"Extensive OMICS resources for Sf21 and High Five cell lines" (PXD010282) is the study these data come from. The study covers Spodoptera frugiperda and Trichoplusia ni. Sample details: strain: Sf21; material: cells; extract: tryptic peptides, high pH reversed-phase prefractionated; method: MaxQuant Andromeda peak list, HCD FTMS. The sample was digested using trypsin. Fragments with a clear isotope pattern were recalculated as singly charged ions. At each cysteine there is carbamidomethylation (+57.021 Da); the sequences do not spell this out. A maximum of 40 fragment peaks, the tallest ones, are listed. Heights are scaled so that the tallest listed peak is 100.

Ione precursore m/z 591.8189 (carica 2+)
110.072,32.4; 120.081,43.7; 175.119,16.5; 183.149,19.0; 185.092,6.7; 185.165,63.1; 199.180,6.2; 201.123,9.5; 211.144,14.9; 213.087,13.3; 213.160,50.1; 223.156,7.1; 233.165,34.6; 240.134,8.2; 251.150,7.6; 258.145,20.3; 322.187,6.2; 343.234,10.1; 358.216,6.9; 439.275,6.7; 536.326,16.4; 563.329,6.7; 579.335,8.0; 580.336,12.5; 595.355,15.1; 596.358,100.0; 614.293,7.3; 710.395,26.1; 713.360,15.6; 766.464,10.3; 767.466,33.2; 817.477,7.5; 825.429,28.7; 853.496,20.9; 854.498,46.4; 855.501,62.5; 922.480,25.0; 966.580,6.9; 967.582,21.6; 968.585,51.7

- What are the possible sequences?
  1) FIPDFQFLR, 0.99

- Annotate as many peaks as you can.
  [(175.119, "y1"), (563.329, "y4"), (710.395, "y5"), (825.429, "y6"), (922.480, "y7"), (358.216, "b3"), (233.165, "a2"), (120.081, "imm. F")]

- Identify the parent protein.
  Transcription-associated protein 1 isoform X1 (LOC118273040, A0A9R0DUG2, Spodoptera frugiperda), residues 1706 to 1714; the same sequence is also encoded elsewhere (other genes: 2).

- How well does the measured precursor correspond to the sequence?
  The m/z calculates to 591.8189, so the error is -0.1 ppm.

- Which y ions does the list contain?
  y1, y4, y5, y6 and y7.

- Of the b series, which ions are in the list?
  b3.